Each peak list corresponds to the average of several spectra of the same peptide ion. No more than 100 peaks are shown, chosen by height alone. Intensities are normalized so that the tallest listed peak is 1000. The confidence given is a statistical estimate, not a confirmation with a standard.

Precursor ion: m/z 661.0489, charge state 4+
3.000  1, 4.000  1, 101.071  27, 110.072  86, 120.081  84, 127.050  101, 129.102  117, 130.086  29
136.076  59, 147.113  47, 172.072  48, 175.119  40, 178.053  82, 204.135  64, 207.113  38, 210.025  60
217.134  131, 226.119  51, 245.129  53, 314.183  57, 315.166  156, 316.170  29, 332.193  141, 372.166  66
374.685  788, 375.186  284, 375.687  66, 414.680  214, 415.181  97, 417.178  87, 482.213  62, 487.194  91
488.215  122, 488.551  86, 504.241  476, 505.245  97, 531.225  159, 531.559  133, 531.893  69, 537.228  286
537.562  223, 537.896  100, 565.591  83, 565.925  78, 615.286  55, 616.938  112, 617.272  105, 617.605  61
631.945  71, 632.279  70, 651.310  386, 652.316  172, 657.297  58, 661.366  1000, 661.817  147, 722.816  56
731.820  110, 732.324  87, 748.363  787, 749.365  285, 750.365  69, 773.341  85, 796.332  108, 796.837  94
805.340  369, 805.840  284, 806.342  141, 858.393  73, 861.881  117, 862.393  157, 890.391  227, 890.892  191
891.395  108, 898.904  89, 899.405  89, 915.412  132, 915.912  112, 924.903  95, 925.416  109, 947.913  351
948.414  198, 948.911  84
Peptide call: FSHDKSSTQYHGSM(ox)LGNPFGDQGK, probability 99%
Theoretical neutral mass: 2640.1663 Da | Share of listed intensity explained: 61% | Bonds covered: 12 of 23
Annotated peaks: 374.685 y7²⁺, 748.363 y7, 504.241 y5, 651.310 y6, 805.340 b14²⁺, 537.228 b14³⁺, 749.365 y7 iso1, 375.186 y7²⁺ iso1, 805.840 b14²⁺ iso1, 537.562 b14³⁺ iso1, 652.316 y6 iso1, 862.393 b15²⁺ iso1, 315.166 y3-NH3, 332.193 y3, 806.342 b14²⁺ iso2, 217.134 internal PF-CO, 488.215 b13³⁺, 861.881 b15²⁺, 129.102 y1-H2O, 731.820 b13²⁺, 796.332 b14-H2O²⁺, 537.896 b14³⁺ iso2, 505.245 y5 iso1, 796.837 b14-H2O²⁺ iso1, 487.194 b4, 732.324 b13²⁺ iso1, 417.178 internal PFGD, 110.072 Imm-H, 488.551 b13³⁺ iso1, 120.081 Imm-F, 631.945 b17³⁺, 632.279 b17³⁺ iso1, 750.365 y7 iso2, 372.166 b3, 375.687 y7²⁺ iso2, 204.135 y2, 136.076 Imm-Y, 314.183 y3-H2O, 722.816 b13-H2O²⁺, 615.286 b5, 245.129 internal PF, 172.072 internal GN, 147.113 y1, 207.113 a2, 130.086 y1-NH3, 316.170 y3-NH3 iso1, 101.071 Imm-Q

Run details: The sample was taken from Escherichia coli. How were the ions fragmented? By HCD.